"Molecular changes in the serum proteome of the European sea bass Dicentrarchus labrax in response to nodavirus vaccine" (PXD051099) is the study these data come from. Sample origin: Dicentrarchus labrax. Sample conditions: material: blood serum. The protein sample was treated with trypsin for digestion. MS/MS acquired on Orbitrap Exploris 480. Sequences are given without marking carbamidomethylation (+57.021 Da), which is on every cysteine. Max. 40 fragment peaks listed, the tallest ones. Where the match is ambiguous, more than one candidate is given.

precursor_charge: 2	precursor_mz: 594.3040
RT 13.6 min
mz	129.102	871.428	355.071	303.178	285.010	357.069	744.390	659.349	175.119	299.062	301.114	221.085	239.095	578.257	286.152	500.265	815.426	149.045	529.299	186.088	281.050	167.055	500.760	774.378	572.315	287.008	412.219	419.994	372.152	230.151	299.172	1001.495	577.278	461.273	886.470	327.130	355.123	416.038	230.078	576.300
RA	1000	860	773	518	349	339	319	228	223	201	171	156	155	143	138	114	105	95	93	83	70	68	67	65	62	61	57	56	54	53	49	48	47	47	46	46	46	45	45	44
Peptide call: STKPDSPSNVR, probability 0.99
PTMs: none; Chemical formula: C48H82N16O19; Theoretical neutral mass: 1186.5942 Da; Mass error: -0.6 ppm; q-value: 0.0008; Protein match: Fibronectin (fn1b, A0A8C4NUH6); Protein's organism: Dicentrarchus labrax; Order taken from the database: S1-T2, P7-V10
Peak assignments: y1 at 175.119 | b3-H2O at 299.172 | y9^2 at 500.265 | y5 at 572.315 | y6 at 659.349 | y7 at 774.378 | y8 at 871.428